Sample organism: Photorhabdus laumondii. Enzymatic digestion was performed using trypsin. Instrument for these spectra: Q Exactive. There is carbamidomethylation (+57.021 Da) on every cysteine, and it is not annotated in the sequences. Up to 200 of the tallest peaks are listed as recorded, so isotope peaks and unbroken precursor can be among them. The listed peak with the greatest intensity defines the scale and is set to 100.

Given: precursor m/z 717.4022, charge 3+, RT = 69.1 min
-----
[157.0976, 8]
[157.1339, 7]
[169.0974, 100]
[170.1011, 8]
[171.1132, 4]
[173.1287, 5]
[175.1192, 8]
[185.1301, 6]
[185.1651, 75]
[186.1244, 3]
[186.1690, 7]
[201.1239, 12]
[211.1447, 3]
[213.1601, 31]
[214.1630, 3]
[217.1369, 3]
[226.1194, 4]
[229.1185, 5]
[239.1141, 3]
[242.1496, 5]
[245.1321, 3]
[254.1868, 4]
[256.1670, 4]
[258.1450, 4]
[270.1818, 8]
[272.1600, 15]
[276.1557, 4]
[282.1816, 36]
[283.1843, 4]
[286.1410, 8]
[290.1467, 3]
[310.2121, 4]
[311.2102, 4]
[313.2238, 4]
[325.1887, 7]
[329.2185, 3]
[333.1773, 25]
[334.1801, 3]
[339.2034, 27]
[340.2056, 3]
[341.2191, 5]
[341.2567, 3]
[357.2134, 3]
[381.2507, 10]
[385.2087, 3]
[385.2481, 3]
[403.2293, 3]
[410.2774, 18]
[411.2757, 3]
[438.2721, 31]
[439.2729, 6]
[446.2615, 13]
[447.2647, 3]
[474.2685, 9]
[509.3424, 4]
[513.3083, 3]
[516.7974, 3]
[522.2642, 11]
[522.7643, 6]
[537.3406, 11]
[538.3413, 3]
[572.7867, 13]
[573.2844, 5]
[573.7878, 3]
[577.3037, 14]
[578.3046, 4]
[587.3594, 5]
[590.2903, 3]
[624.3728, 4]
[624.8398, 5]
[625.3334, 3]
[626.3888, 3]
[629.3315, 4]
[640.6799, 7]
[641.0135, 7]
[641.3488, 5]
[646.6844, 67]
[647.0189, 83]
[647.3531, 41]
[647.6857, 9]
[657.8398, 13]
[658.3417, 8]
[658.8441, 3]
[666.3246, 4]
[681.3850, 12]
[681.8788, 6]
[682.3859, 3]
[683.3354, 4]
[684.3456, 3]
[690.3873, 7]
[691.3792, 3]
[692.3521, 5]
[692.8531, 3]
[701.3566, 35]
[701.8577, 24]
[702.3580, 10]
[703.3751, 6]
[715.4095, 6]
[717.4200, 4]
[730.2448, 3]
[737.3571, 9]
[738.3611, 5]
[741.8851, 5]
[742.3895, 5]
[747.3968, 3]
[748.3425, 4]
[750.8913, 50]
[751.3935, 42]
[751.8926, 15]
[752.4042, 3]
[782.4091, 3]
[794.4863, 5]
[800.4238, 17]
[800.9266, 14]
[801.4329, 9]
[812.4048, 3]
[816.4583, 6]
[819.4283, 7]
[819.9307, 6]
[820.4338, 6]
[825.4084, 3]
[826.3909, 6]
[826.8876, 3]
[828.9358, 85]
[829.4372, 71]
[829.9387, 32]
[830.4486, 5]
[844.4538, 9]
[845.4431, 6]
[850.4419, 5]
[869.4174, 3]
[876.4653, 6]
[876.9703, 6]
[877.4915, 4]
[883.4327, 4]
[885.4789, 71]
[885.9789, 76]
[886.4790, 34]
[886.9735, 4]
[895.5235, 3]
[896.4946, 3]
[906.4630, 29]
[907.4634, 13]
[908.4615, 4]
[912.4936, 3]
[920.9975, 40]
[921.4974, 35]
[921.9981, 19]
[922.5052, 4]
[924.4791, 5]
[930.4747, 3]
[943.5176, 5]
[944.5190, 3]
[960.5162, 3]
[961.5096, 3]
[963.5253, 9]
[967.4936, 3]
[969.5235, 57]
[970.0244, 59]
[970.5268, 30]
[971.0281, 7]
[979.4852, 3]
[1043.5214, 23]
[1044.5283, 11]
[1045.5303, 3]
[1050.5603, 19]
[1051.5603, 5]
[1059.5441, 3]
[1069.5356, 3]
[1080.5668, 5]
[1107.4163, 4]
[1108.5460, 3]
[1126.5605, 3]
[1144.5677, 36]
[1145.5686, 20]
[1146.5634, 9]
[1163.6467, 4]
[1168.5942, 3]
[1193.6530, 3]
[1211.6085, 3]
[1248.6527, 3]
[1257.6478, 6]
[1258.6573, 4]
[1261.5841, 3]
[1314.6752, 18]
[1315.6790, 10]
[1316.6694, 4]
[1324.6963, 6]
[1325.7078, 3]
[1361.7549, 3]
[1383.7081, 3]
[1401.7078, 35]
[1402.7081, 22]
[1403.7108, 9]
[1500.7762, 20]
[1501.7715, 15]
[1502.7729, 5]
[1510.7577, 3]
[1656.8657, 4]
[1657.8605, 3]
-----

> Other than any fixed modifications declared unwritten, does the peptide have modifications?
Nope.

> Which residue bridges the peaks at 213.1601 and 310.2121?
The residue matching the gap of 97.0520 is proline (P), residue mass 97.0528.

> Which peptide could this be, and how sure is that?
1. VLPALGVVSGITHSEIMLGEK, 99%

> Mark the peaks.
276.1557	y2+
333.1773	y3+
446.2615	y4+
577.3037	y5+
690.3873	y6+
819.4283	y7+
906.4630	y8+
1043.5214	y9+
522.2642	y9++
1144.5677	y10+
572.7867	y10++
1257.6478	y11+
629.3315	y11++
1314.6752	y12+
657.8398	y12++
1401.7078	y13+
701.3566	y13++
1500.7762	y14+
750.8913	y14++
800.4238	y15++
1656.8657	y16+
828.9358	y16++
885.4789	y17++
920.9975	y18++
969.5235	y19++
646.6844	y19+++
213.1601	b2+
310.2121	b3+
381.2507	b4+
258.1450	y2-H2O+
1126.5605	y10-H2O+
1383.7081	y13-H2O+
692.3521	y13-H2O++
741.8851	y14-H2O++
876.4653	y17-H2O++
960.5162	y19-H2O++
185.1651	a2+
157.0976	int. GV
157.1339	int. AL-CO
169.0974	int. PA
171.1132	int. LG
185.1301	int. AL
211.1447	int. LP
217.1369	int. IM-CO
239.1141	int. TH
242.1496	int. ALG
245.1321	int. IM
256.1670	int. GVV
270.1818	int. LGV
272.1600	int. GIT
282.1816	int. LPA
339.2034	int. PALG
341.2191	int. ALGV
357.2134	int. VSGI
438.2721	int. PALGV
537.3406	int. PALGVV
170.1011	int. PA isotope
186.1690	a2+ isotope
214.1630	b2+ isotope
283.1843	int. LPA isotope
334.1801	y3+ isotope
340.2056	int. PALG isotope
439.2729	int. PALGV isotope
447.2647	y4+ isotope
522.7643	y9++ isotope
538.3413	int. PALGVV isotope
573.2844	y10++ isotope
573.7878	y10++ 2nd isotope
578.3046	y5+ isotope
647.0189	y19+++ isotope
647.3531	y19+++ 2nd isotope
647.6857	y19+++ 3rd isotope
658.3417	y12++ isotope
658.8441	y12++ 2nd isotope
691.3792	y6+ isotope
692.8531	y13-H2O++ isotope
701.8577	y13++ isotope
702.3580	y13++ 2nd isotope
742.3895	y14-H2O++ isotope
751.3935	y14++ isotope
751.8926	y14++ 2nd isotope
752.4042	y14++ 3rd isotope
800.9266	y15++ isotope
801.4329	y15++ 2nd isotope
820.4338	y7+ isotope
829.4372	y16++ isotope
829.9387	y16++ 2nd isotope
830.4486	y16++ 3rd isotope
876.9703	y17-H2O++ isotope
885.9789	y17++ isotope
886.4790	y17++ 2nd isotope
886.9735	y17++ 3rd isotope
907.4634	y8+ isotope
908.4615	y8+ 2nd isotope
921.4974	y18++ isotope
921.9981	y18++ 2nd isotope
922.5052	y18++ 3rd isotope
970.0244	y19++ isotope
970.5268	y19++ 2nd isotope
971.0281	y19++ 3rd isotope
1044.5283	y9+ isotope
1045.5303	y9+ 2nd isotope
1145.5686	y10+ isotope
1146.5634	y10+ 2nd isotope
1258.6573	y11+ isotope
1315.6790	y12+ isotope
1316.6694	y12+ 2nd isotope
1402.7081	y13+ isotope
1403.7108	y13+ 2nd isotope
1501.7715	y14+ isotope
1502.7729	y14+ 2nd isotope
1657.8605	y16+ isotope